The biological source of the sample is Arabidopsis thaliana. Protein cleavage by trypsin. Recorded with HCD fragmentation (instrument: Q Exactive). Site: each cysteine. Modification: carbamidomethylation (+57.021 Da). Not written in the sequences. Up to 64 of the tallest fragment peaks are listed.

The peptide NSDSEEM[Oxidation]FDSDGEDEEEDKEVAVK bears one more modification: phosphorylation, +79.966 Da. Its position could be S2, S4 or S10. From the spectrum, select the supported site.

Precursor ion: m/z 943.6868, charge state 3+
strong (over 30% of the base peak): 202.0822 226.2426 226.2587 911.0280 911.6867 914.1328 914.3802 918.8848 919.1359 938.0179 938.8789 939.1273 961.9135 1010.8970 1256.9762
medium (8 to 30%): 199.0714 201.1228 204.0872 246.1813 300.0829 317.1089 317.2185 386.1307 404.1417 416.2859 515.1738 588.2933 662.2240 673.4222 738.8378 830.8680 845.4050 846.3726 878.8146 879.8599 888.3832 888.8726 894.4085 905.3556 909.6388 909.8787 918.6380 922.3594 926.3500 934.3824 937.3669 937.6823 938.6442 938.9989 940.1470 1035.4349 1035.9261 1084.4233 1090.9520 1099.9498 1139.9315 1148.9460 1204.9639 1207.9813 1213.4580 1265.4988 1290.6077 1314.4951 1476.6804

y16^2 at 937.3669, y17^2 at 1010.8970 and y18^2 at 1084.4233 can be explained by S10 but not by S4. Judged by b2 at 202.0822, y17^2 at 1010.8970 and y21^2 at 1256.9762, the fit is to S10 and not to S2. The residue carrying it is S10: NSDSEEM[Oxidation]FDS[Phospho]DGEDEEEDKEVAVK.

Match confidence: very high
Matched peaks: 246.1813 y2, 317.2185 y3, 416.2859 y4, 673.4222 y6, 588.2933 y10^2, 1290.6077 y11, 1476.6804 y13, 738.8378 y13^2, 879.8599 y15^2, 937.3669 y16^2, 1010.8970 y17^2, 1084.4233 y18^2, 1148.9460 y19^2, 1213.4580 y20^2, 1256.9762 y21^2, 1314.4951 y22^2, 202.0822 b2, 317.1089 b3, 404.1417 b4, 662.2240 b6, 830.8680 y15-H3PO4^2, 888.3832 y16-H3PO4^2, 961.9135 y17-H3PO4^2, 1035.4349 y18-H3PO4^2, 1099.9498 y19-H3PO4^2, 1139.9315 y19-H2O^2, 1207.9813 y21-H3PO4^2, 1265.4988 y22-H3PO4^2, 300.0829 b3-NH3, 386.1307 b4-H2O, 515.1738 b5-H2O, 911.0280 p-H3PO4^3, 922.3594 p-CH4SO^3, 937.6823 p-H2O^3, 938.0179 p-NH3^3